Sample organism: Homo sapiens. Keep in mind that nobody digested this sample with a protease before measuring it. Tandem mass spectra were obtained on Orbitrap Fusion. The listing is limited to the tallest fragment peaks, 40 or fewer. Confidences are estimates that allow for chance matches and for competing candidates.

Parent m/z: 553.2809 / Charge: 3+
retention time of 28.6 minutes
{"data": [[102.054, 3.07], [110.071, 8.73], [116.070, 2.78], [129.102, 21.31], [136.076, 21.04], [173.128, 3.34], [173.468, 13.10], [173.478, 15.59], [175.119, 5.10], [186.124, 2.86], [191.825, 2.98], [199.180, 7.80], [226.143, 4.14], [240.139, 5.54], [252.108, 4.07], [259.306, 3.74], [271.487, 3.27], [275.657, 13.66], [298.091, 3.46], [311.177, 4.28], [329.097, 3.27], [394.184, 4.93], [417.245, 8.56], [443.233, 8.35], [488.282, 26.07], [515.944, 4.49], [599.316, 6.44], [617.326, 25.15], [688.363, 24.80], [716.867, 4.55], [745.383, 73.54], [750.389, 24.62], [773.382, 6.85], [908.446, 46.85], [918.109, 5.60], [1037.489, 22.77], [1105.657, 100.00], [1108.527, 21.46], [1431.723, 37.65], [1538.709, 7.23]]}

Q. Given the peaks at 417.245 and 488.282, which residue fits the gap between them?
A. The separation is 71.037, consistent with alanine (A) at residue mass 71.037.

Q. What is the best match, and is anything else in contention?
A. KVGGHAAEYGAEALER
Posterior probability: 99%

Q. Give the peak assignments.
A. {"102.054": "E immonium", "110.071": "H immonium", "136.076": "Y immonium", "175.119": "y_1+", "240.139": "b_5++", "252.108": "internal-GGH", "275.657": "b_6++", "311.177": "b_7++", "417.245": "y_3+", "488.282": "y_4+", "599.316": "y_5-H2O+", "617.326": "y_5+", "688.363": "y_6+", "745.383": "y_7+", "750.389": "b_8+", "908.446": "y_8+", "1037.489": "y_9+", "1108.527": "y_10+"}

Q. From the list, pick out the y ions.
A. y1, y3, y4, y5, y6, y7, y8, y9 and y10.

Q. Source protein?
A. Hemoglobin subunit alpha (HBA, P01966, Bos taurus), residues 17 to 32.

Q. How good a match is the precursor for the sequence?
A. From the calculated m/z, 553.2813, an error of -0.7 ppm follows.